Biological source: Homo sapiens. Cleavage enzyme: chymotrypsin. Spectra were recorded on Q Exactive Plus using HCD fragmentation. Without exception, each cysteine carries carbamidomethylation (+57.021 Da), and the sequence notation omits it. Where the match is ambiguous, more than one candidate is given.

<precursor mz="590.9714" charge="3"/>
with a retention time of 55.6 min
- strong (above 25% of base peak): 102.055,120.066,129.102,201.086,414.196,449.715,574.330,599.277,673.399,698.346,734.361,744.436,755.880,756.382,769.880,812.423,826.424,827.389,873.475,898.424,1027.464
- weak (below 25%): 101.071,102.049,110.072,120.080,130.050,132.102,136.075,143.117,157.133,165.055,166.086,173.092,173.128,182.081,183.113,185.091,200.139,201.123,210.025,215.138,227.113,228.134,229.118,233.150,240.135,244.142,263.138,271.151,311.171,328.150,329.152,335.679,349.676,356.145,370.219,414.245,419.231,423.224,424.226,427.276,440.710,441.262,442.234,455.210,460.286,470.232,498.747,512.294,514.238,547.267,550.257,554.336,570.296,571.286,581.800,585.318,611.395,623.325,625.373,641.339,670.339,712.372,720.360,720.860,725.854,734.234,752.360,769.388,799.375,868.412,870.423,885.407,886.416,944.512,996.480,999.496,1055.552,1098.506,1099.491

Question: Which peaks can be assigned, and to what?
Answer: 120.066 (y1), 233.150 (y2), 460.286 (y4), 574.330 (y5), 673.399 (y6), 744.436 (y7), 873.475 (y8), 944.512 (y9), 244.142 (b2), 470.232 (b4), 599.277 (b5), 698.346 (b6), 349.676 (b6^2), 827.389 (b7), 414.196 (b7^2), 898.424 (b8), 449.715 (b8^2), 1027.464 (b9), 514.238 (b9^2), 1098.506 (b10), 734.361 (b13^2), 769.880 (b14^2), 826.424 (b15^2), 102.055 (y1-18), 215.138 (y2-18), 1055.552 (y10-18), 227.113 (b2-17), 440.710 (b8-18^2), 725.854 (b13-17^2), 571.286 (a5), 173.092 (int(EA-28)), 201.086 (int(EA)), 201.123 (int(EV-28)), 229.118 (int(EV)), 271.151 (int(NR)), 356.145 (int(PEE)), 370.219 (int(VNR)), 455.210 (int(PEEV))

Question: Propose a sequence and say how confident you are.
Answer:
1. SRPEEVEAEAVNRAIT - 99%

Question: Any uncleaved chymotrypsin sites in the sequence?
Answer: Zero missed sites.

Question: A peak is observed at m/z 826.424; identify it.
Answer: m/z 826.424 is b15^2: the first 15 residues (SRPEEVEAEAVNRAI), charge 2+.

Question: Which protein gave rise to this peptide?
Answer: Dihydropyrimidinase-related protein 2 (DPYSL2, Q16555), residues 226 to 241.

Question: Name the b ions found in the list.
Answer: b2, b4, b5, b6, b7, b8, b9, b10, b13, b14 and b15.